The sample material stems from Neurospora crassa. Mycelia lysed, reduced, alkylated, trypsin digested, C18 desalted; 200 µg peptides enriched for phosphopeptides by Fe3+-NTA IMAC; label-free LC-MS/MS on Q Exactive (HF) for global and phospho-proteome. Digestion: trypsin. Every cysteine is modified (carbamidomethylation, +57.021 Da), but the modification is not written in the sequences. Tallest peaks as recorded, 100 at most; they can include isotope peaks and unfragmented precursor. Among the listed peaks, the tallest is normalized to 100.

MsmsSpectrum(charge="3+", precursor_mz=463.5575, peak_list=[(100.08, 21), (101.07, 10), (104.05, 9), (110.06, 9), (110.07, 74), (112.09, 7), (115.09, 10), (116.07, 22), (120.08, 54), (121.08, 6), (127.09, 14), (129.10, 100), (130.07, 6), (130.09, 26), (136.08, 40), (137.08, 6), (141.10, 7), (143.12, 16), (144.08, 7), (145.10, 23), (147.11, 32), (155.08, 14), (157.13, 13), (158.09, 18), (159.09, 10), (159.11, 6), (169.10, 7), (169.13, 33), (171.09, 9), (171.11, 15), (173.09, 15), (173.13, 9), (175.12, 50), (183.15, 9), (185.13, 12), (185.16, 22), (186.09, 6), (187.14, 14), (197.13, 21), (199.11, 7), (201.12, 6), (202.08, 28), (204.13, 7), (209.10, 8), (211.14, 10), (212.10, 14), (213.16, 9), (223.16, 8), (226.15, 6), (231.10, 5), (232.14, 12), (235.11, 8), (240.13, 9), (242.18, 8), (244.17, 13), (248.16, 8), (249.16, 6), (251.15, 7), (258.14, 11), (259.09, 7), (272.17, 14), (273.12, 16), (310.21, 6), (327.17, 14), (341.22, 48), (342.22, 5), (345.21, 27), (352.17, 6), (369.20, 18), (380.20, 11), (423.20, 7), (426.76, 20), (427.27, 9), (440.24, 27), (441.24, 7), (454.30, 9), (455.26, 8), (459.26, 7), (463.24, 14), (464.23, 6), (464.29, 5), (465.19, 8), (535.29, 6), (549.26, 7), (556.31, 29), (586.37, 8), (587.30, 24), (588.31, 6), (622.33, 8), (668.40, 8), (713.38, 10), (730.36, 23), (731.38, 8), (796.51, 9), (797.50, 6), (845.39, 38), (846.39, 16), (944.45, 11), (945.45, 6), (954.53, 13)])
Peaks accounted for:
m/z 175.12: y1+ +R
m/z 232.14: y2+ +G
m/z 369.20: y3+ +H
m/z 440.24: y4+ +A
m/z 587.30: y5+ +F
m/z 730.36: y6+ +E[+14.0157]
m/z 845.39: y7+ +D
m/z 423.20: y7++
m/z 173.09: b2+ +AT
m/z 158.09: y1-NH3+
m/z 352.17: y3-NH3+
m/z 155.08: b2-H2O+
m/z 145.10: a2+
m/z 273.12: int(SNA)
m/z 110.07: imm(H)
m/z 112.09: imm(R-NH3)
m/z 120.08: imm(F)
m/z 121.08: imm(F) isotope
m/z 441.24: y4+ isotope
m/z 588.31: y5+ isotope
m/z 846.39: y7+ isotope
Possible peptides: {"ATSNAVDE[+14.0157]FAHGR": "probable"}
Monoisotopic mass: 1387.6480 Da; Error: +1.9 ppm; Bond coverage: 8 of 12; Protein: Fatty acid synthase subunit alpha (cel-1, V5IMT9); Residues: 1317-1329; Residues the ladder does not order: A1-T2, S3-V6